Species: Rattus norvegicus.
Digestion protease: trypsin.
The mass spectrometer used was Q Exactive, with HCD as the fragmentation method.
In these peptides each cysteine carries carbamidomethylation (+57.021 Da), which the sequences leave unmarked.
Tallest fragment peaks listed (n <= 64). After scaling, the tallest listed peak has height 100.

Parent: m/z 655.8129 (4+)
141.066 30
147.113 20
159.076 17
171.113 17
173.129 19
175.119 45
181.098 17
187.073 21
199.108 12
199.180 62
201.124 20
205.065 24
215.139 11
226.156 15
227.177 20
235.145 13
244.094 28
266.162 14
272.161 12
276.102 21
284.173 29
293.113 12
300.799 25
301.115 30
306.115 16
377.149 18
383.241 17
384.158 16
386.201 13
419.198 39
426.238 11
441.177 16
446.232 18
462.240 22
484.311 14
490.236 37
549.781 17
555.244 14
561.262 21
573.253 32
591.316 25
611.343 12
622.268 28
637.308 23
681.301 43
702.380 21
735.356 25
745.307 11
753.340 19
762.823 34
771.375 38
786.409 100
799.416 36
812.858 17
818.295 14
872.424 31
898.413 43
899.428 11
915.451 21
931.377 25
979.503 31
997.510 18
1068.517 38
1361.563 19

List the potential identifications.
LLKEGEEPTVYSDDEEPKDEAAR
Match confidence: secure

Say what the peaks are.
| m/z | ion |
|---|---|
| 786.41 | y7+ |
| 199.18 | a2+ |
| 175.12 | y1+ |
| 681.30 | y12++ |
| 898.41 | y8-NH3+ |
| 799.42 | b7+ |
| 762.82 | y13++ |
| 979.50 | b9-H2O+ |
| 915.45 | y8+ |
| 561.26 | y5+ |
| 227.18 | b2+ |
| 1361.56 | y12+ |
| 446.23 | y4+ |
| 997.51 | b9+ |
| 484.31 | b4+ |

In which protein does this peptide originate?
Membrane-associated progesterone receptor component 1 (Pgrmc1, P70580), residues 170 to 192.